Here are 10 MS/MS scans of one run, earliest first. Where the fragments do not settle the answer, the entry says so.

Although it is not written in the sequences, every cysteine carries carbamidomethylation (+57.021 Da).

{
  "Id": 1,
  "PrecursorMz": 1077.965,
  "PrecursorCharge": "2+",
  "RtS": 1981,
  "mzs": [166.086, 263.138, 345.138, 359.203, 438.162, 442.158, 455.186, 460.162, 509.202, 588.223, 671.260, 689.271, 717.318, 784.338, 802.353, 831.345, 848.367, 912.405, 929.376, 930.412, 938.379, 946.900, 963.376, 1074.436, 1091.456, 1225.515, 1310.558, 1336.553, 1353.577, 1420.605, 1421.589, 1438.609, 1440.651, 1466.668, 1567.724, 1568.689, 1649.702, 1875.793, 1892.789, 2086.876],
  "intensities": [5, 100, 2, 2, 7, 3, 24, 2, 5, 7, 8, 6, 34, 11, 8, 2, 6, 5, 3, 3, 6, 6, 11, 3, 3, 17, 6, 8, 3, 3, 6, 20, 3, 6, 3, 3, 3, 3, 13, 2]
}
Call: AGDSEQTLQN[Deamidated]HQQPNGGEPF [55%]; AGDSEQTLQNHQ[Deamidated]QPNGGEPF [40%]
Same sequence; the site is what is uncertain.
Fragment assignments (top candidate): [(263.138, "y2+"), (717.318, "y7+"), (455.186, "internal PNGGE"), (1438.609, "b13+"), (1225.515, "y11+"), (1892.789, "b18+"), (784.338, "b8-H2O+"), (1336.553, "y12-NH3+"), (802.353, "b8+"), (671.260, "b7-H2O+"), (588.223, "b6+"), (938.379, "b18-NH3++"), (689.271, "b7+"), (1310.558, "b12+"), (946.900, "b18++"), (1421.589, "b13-NH3+"), (1466.668, "y13+"), (912.405, "b9-H2O+"), (166.086, "y1+"), (1567.724, "y14+"), (1353.577, "y12+"), (930.412, "b9+"), (442.158, "b5-H2O+"), (1420.605, "b13-H2O+"), (1649.702, "b15+"), (345.138, "internal SEQ"), (460.162, "b5+")]

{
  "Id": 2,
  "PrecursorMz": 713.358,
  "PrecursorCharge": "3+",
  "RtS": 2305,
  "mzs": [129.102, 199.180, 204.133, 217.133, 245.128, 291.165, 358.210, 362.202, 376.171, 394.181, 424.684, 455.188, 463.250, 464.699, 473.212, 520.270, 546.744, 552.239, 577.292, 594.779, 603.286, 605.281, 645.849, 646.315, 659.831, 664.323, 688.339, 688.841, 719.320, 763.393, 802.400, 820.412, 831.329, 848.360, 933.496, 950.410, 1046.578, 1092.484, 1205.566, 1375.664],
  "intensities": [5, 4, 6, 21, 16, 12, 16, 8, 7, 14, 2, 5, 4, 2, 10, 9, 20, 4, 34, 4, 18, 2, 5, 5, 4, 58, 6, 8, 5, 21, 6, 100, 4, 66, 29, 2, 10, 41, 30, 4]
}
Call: HQQPNGGEPFLIGVSGGTASGK [99%]
Theoretical neutral mass: 2137.0552 Da
Fragment assignments: [(820.412, "y10+"), (848.360, "b8+"), (664.323, "y8+"), (1092.484, "b10+"), (577.292, "y7+"), (1205.566, "b11+"), (933.496, "y11+"), (763.393, "y9+"), (217.133, "internal PF-CO"), (546.744, "b10++"), (603.286, "b11++"), (245.128, "internal PF"), (358.210, "internal PFL"), (394.181, "b3+"), (291.165, "y3+"), (473.212, "b9++"), (1046.578, "y12+"), (520.270, "y6+"), (362.202, "y4+"), (688.841, "b13++ isotope"), (376.171, "b3-H2O+"), (688.339, "b13++"), (204.133, "y2+"), (802.400, "y10-H2O+"), (719.320, "b7+"), (455.188, "internal PNGGE"), (645.849, "y14++"), (646.315, "y8-H2O+"), (129.102, "y1-H2O+"), (831.329, "b8-NH3+"), (659.831, "b12++"), (463.250, "y5+"), (552.239, "internal PNGGEP"), (1375.664, "b13+"), (594.779, "b11-NH3++"), (424.684, "b8++"), (605.281, "b5+"), (464.699, "b9-NH3++")]

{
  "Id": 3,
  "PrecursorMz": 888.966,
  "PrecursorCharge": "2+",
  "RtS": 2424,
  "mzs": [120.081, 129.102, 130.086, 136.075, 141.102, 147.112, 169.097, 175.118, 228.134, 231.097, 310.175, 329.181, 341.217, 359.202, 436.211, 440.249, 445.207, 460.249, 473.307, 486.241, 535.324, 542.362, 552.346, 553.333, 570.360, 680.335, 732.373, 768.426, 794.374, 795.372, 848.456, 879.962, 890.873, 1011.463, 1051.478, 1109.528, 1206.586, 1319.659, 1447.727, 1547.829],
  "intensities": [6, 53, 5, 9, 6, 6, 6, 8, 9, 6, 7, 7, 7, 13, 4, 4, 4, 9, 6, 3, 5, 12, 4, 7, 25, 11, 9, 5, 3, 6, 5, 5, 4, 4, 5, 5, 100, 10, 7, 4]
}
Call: KTVQIPVYDFVSHSR via the M+1 peak [90%]
Theoretical neutral mass: 1774.9366 Da
Fragment assignments: [(1206.586, "y10+"), (570.360, "b5+"), (542.362, "a5+"), (1319.659, "y11+"), (136.075, "immonium Y"), (732.373, "y6+"), (228.134, "internal VQ"), (175.118, "y1+"), (1447.727, "y12+"), (553.333, "b5-NH3+"), (341.217, "internal VQI"), (329.181, "internal TVQ"), (120.081, "immonium F"), (879.962, "precursor-NH3++"), (1109.528, "y9+"), (440.249, "b4-NH3+"), (552.346, "b5-H2O+"), (486.241, "y4+")]

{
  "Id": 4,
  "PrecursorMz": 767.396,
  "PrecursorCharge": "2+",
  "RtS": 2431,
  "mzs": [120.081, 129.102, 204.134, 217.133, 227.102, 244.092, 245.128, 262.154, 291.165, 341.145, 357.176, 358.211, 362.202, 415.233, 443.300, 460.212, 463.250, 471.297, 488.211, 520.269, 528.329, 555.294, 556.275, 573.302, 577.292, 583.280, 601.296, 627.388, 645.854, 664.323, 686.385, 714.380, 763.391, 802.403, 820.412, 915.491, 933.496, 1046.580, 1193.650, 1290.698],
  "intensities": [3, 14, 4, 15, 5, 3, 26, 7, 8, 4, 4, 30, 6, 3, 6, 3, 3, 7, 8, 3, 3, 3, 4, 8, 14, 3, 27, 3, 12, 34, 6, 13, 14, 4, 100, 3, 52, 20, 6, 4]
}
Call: GGEPFLIGVSGGTASGK [99%]
Theoretical neutral mass: 1532.7835 Da
Fragment assignments: [(820.412, "y10+"), (933.496, "y11+"), (664.323, "y8+"), (358.211, "internal PFL"), (601.296, "b6+"), (245.128, "internal PF"), (1046.580, "y12+"), (217.133, "internal PF-CO"), (763.391, "y9+"), (577.292, "y7+"), (129.102, "y1-H2O+"), (714.380, "b7+"), (645.854, "y14++"), (291.165, "y3+"), (573.302, "a6+"), (488.211, "b5+"), (471.297, "internal PFLI"), (686.385, "a7+"), (1193.650, "y13+"), (362.202, "y4+"), (227.102, "internal EP"), (802.403, "y10-H2O+"), (1290.698, "y14+"), (204.134, "y2+"), (341.145, "b4+"), (244.092, "b3+"), (120.081, "immonium F"), (520.269, "y6+"), (915.491, "y11-H2O+"), (627.388, "internal PFLIGV"), (463.250, "y5+"), (583.280, "b6-H2O+")]

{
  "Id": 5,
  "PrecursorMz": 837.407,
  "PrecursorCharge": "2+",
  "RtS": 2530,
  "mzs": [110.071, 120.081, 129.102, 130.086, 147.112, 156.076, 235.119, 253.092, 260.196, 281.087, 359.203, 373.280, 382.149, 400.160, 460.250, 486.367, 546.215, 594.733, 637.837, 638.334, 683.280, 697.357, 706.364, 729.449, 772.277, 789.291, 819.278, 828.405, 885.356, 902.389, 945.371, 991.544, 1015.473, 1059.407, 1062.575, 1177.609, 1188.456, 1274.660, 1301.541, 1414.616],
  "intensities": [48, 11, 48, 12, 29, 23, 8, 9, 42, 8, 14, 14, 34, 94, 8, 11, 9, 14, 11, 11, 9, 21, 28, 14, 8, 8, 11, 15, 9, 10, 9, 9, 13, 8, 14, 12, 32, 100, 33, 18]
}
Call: FDHPDAFDNELILK [99%]
Theoretical neutral mass: 1672.8097 Da
Fragment assignments: [(1274.660, "y11+"), (400.160, "b3+"), (110.071, "immonium H"), (129.102, "y1-H2O+"), (260.196, "y2+"), (382.149, "b3-H2O+"), (1301.541, "b11+"), (1188.456, "b10+"), (147.112, "y1+"), (706.364, "y12++"), (697.357, "y12-H2O++"), (1414.616, "b12+"), (828.405, "precursor-H2O++"), (729.449, "y6+"), (373.280, "y3+"), (1062.575, "y9+"), (594.733, "b10++"), (1177.609, "y10+"), (130.086, "y1-NH3+"), (486.367, "y4+"), (120.081, "immonium F"), (638.334, "y11++ isotope"), (637.837, "y11++"), (945.371, "b8+"), (683.280, "b6+"), (991.544, "y8+"), (253.092, "internal DH"), (546.215, "internal PDAFD"), (235.119, "internal HP"), (1059.407, "b9+")]

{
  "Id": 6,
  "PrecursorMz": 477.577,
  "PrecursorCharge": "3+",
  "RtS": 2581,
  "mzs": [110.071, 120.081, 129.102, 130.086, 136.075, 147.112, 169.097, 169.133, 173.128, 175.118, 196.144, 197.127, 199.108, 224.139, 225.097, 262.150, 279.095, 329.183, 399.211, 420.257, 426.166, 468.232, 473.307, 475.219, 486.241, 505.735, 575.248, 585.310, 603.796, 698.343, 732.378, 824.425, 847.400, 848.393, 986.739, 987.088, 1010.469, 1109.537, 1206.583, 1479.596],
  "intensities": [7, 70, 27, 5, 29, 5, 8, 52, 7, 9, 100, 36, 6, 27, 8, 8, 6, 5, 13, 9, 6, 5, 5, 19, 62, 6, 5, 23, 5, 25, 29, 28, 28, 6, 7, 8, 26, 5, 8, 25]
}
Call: [Gln->pyro-Glu]-QIPVYDFVSHSR [90%]
Theoretical neutral mass: 1429.6990 Da
Fragment assignments: [(120.081, "immonium F"), (486.241, "y4+"), (197.127, "a2+"), (732.378, "y6+"), (136.075, "immonium Y"), (847.400, "y7+"), (1010.469, "y8+"), (585.310, "y5+"), (475.219, "internal PVYD"), (399.211, "y3+"), (175.118, "y1+"), (262.150, "y2+"), (1206.583, "y10+"), (225.097, "internal SH"), (110.071, "immonium H"), (426.166, "internal YDF"), (505.735, "y8++"), (279.095, "internal YD"), (468.232, "y4-H2O+"), (603.796, "y10++"), (1109.537, "y9+")]

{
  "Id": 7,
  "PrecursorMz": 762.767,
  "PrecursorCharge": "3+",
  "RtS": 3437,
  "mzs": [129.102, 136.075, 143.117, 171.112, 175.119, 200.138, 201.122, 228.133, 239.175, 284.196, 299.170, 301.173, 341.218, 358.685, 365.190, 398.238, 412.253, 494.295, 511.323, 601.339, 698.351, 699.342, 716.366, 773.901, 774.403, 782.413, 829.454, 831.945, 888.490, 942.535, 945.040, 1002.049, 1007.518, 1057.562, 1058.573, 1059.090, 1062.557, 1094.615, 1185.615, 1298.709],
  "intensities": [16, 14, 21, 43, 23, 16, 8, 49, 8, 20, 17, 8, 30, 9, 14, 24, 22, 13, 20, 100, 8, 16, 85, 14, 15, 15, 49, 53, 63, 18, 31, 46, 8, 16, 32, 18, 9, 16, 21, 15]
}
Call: VAINLIVQHIQDILN[Deamidated]GGPSKR [99%]
Theoretical neutral mass: 2285.2856 Da
Fragment assignments: [(601.339, "y6+"), (716.366, "y7+"), (888.490, "y16++"), (831.945, "y15++"), (829.454, "y8+"), (228.133, "internal IN"), (1002.049, "y18++"), (171.112, "b2+"), (945.040, "y17++"), (341.218, "internal INL"), (398.238, "b4+"), (175.119, "y1+"), (412.253, "internal AINL"), (1185.615, "y11+"), (143.117, "a2+"), (511.323, "b5+"), (284.196, "b3+"), (942.535, "y9+"), (299.170, "internal AIN"), (1057.562, "y10+"), (699.342, "y7-NH3+"), (200.138, "internal IN-CO"), (774.403, "y14-NH3++ isotope"), (1298.709, "y12+"), (782.413, "y14++"), (365.190, "internal VQH"), (773.901, "y14-NH3++"), (494.295, "b5-NH3+"), (358.685, "y7++"), (698.351, "y7-H2O+"), (301.173, "y6++")]

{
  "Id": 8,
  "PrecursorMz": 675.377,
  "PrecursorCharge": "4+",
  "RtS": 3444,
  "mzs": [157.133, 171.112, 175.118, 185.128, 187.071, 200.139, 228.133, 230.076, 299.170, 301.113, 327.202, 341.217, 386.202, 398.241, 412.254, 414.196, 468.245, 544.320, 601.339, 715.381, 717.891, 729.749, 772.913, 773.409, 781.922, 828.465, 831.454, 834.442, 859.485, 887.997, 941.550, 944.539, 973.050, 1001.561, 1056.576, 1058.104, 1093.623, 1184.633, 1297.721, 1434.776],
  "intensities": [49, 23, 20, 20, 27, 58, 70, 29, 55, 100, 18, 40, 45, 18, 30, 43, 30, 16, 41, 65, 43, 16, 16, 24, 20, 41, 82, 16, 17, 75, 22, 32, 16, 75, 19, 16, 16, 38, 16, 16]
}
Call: ADNLVAINLIVQHIQDILNGGPSKR [99%]
Theoretical neutral mass: 2697.4926 Da
Fragment assignments: [(301.113, "b3+"), (831.454, "y15++"), (1001.561, "y18++"), (887.997, "y16++"), (228.133, "internal NL"), (715.381, "y7+"), (200.139, "internal NL-CO"), (299.170, "internal AIN"), (157.133, "internal AI-CO"), (386.202, "a4+"), (717.891, "y13++"), (414.196, "b4+"), (601.339, "y6+"), (828.465, "y8+"), (341.217, "internal INL"), (1184.633, "y11+"), (944.539, "y17++"), (412.254, "internal AINL"), (230.076, "internal DN"), (187.071, "b2+"), (773.409, "y14-NH3++"), (171.112, "internal VA"), (941.550, "y9+"), (781.922, "y14++"), (185.128, "internal AI"), (175.118, "y1+"), (1056.576, "y10+"), (398.241, "internal NLVA"), (327.202, "internal NLV"), (1058.104, "y19++"), (1297.721, "y12+"), (1434.776, "y13+"), (544.320, "y5+"), (1093.623, "y20++"), (772.913, "y14-H2O++")]

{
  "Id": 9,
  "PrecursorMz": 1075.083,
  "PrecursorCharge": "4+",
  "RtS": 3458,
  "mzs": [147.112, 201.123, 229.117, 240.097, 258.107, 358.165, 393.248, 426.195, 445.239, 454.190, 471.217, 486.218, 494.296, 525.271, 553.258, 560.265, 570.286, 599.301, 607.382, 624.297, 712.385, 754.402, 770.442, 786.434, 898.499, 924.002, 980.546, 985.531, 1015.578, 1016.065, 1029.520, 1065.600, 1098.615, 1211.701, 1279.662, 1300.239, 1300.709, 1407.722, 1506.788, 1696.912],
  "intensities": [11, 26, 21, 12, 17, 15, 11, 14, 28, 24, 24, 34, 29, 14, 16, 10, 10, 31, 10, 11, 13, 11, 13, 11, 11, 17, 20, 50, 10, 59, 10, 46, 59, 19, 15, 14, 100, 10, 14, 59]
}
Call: [Carbamyl]-CLPTKKYADVIIPRGADNLVAINLIVQHIQDILNGGPSK [60%]; another sequence or form [40%]
Fragment assignments: [(445.239, "y5+"), (1300.239, "y25++"), (147.112, "y1+"), (754.402, "b6-NH3+"), (1015.578, "y19++")]

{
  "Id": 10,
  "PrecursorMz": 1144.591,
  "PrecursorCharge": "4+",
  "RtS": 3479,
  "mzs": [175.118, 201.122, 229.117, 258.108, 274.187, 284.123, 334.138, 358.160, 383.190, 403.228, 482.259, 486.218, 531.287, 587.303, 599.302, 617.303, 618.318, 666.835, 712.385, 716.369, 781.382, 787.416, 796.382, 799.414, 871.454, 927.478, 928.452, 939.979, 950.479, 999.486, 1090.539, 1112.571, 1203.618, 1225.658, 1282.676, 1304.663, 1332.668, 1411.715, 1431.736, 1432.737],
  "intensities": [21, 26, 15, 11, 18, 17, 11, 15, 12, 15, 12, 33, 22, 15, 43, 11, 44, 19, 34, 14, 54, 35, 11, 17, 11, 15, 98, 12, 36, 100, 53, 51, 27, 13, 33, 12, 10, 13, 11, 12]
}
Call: [Carbamyl]-QIPVYDFVSHSRKEETVTVYPADVVLFEGILAFYSQEVR via the M+1 peak [60%]; [Carbamyl]-Q[Deamidated]IPVYDFVSHSRKEETVTVYPADVVLFEGILAFYSQEVR [30%]
The 1 Da shift has two readings: isotope or deamidation.
Fragment assignments (top candidate): [(999.486, "y8+"), (928.452, "y7+"), (781.382, "y6+"), (1112.571, "y9+"), (618.318, "y5+"), (1282.676, "y11+"), (201.122, "internal TV"), (531.287, "y4+"), (175.118, "y1+"), (274.187, "y2+"), (284.123, "internal PAD"), (403.228, "y3+"), (229.117, "internal EV"), (1411.715, "y12+"), (1225.658, "y10+"), (383.190, "internal PADV"), (482.259, "internal PADVV"), (334.138, "internal FEG"), (258.108, "internal QE")]

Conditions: The analysed material came from Homo sapiens. Fragment ions were generated by HCD.